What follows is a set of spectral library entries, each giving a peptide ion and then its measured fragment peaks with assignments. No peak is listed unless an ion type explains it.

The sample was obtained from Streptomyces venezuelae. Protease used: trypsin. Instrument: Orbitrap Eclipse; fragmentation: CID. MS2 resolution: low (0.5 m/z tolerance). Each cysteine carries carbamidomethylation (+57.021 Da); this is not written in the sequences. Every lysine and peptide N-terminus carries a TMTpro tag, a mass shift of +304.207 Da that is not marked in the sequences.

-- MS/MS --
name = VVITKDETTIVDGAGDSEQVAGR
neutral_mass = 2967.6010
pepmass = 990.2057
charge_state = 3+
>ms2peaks
(404.36,0.109) "b1"
(530.38,0.052) "y5"
(575.43,0.095) "b5(2+)"
(633.11,0.213) "b6(2+)"
(697.59,0.112) "b7(2+)"
(746.54,0.297) "y7"
(798.68,0.198) "b9(2+)"
(855.21,0.396) "b10(2+)"
(904.76,0.375) "b11(2+)"
(918.58,0.093) "y9"
(919.42,0.057) "y9 iso1"
(953.30,0.091) "b12-H2O(2+)"
(962.34,1.000) "b12(2+)"
(1026.15,0.180) "b14(2+)"
(1046.61,0.630) "y11"
(1047.59,0.299) "y11 iso1"
(1054.77,0.075) "b15(2+)"
(1112.32,0.376) "b16(2+)"
(1161.64,0.204) "y12"
(1162.61,0.070) "y12 iso1"
(1177.24,0.106) "y20(2+)"
(1220.34,0.058) "b18(2+)"
(1233.93,0.105) "y21(2+)"
(1260.66,0.195) "y13"
(1261.70,0.100) "y13 iso1"
(1283.58,0.253) "y22(2+)"
(1324.83,0.057) "b20-H2O(2+)"
(1397.74,0.039) "b22(2+)"
(1474.88,0.048) "y15"
(1475.84,0.055) "y15 iso1"
(1575.91,0.083) "y16"
(1686.83,0.046) "y17-H2O"
(1704.94,0.143) "y17"
(1705.86,0.045) "y17 iso1"
(1820.00,0.074) "y18"
Conf.: 99%